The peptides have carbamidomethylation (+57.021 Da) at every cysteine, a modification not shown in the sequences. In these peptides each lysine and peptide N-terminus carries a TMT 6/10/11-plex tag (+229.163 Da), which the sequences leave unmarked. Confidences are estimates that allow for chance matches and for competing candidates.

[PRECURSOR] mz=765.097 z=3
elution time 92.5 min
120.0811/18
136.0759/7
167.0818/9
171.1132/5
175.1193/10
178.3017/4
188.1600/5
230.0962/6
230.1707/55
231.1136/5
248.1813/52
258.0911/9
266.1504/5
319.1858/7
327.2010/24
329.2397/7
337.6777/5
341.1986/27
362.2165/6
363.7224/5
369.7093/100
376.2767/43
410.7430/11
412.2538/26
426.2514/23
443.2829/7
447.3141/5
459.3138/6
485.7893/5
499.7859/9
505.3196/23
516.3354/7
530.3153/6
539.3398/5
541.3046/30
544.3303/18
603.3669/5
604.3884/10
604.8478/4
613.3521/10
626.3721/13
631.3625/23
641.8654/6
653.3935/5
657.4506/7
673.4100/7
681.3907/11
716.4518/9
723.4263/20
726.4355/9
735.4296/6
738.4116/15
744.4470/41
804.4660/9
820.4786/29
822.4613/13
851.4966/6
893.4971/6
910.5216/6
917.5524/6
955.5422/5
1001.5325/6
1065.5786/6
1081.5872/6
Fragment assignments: y1 (376.2767); y2 (505.3196); y3 (604.3884); y4 (735.4296); y5 (822.4613); y6 (893.4971); y8 (1081.5872); b1 (329.2397); b2 (443.2829); b3 (544.3303); b4 (681.3907); b4++ (341.1986); b5 (738.4116); b5++ (369.7093); b6 (851.4966); b6++ (426.2514); b7++ (499.7859); b8-H2O++ (541.3046); a3 (516.3354); a4 (653.3935); internal GI (171.1132); imm(F) (120.0811); tag ion (230.1707)
Leading candidate: VNTHGIFTISTASMVEK
How sure: firm, 99%
Elemental formula: C96[13C]8H171N23[15N]2O30S; Calculated mass: 2292.2553 Da; Matched intensity: 50%; Bond coverage: 14 of 16; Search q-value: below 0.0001; Protein: Heat shock protein 105 kDa (Hsph1, Q61699); Protein's organism: Mus musculus; Neutral mass: 2292.269 Da

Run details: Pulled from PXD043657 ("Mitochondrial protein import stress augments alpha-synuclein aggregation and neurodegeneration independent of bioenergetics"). The analysed material came from Mus musculus. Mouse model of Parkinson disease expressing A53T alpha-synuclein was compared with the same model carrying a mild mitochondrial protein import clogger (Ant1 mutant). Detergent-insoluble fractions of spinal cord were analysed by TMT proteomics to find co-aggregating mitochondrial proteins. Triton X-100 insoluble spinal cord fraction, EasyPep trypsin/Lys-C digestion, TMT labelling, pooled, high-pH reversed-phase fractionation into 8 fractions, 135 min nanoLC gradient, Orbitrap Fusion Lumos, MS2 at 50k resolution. Sample conditions: material: spinal cord, Triton X-100 insoluble fraction; extract: 0.5% Triton X-100 insoluble fraction. The peptides come from proteins digested with trypsin. MS used: Orbitrap Fusion Lumos.